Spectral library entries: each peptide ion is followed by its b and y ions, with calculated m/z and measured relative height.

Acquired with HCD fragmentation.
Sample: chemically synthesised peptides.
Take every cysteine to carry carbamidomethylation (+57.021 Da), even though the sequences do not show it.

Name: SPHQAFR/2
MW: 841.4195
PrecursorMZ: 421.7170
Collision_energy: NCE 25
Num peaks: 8
175.119 2 y1
185.092 3 b2
322.151 2 b3
329.675 100 y5++
378.201 9 y6++
393.224 7 y3
521.283 16 y4
658.342 10 y5

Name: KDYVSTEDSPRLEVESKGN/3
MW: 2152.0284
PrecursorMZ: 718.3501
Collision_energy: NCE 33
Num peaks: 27
133.061 24 y1
190.082 38 y2
244.129 100 b2
318.177 52 y3
405.209 52 y4
407.193 52 b3
506.261 38 b4
534.252 14 y5
564.804 5 y10++
593.293 10 b5
608.320 48 y11++
633.320 10 y6
665.833 10 y12++
730.355 10 y13++
760.865 19 b13++
780.879 19 y14++
810.399 14 b14++
824.395 71 y15++
873.929 19 y16++
874.921 38 b15++
918.437 19 b16++
938.410 19 b8
955.461 19 y17++
982.484 5 b17++
1012.974 19 y18++
1128.601 5 y10
1215.633 10 y11

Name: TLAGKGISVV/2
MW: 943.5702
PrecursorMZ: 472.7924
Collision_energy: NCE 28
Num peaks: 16
118.086 24 y1
215.139 47 b2
217.155 6 y2
286.176 4 b3
364.719 1 b8++
422.269 1 y9++
471.293 2 b5
474.292 1 y5
528.314 2 b6
602.387 4 y6
641.398 6 b7
659.409 15 y7
728.430 24 b8
730.446 100 y8
827.499 13 b9
843.530 3 y9

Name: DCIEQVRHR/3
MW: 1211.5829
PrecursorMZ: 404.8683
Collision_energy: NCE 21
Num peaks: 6
175.119 2 y1
276.065 17 b2
348.207 4 y5++
412.728 45 y6++
469.270 100 y7++
549.285 4 y8++

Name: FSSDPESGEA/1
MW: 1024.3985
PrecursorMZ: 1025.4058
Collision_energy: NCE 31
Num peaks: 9
235.108 11 b2
363.151 10 y4
437.167 19 b4
534.219 7 b5
589.246 100 y6
663.262 13 b6
750.294 11 b7
807.316 6 b8
936.358 13 b9

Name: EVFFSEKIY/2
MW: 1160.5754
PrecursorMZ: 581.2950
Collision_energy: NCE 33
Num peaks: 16
182.081 68 y1
229.118 80 b2
295.165 6 y2
376.187 23 b3
393.705 6 y6++
423.260 42 y3
467.239 3 y7++
523.255 3 b4
552.303 18 y4
610.287 5 b5
639.335 100 y5
739.330 4 b6
786.403 52 y6
867.425 3 b7
933.472 45 y7
980.509 15 b8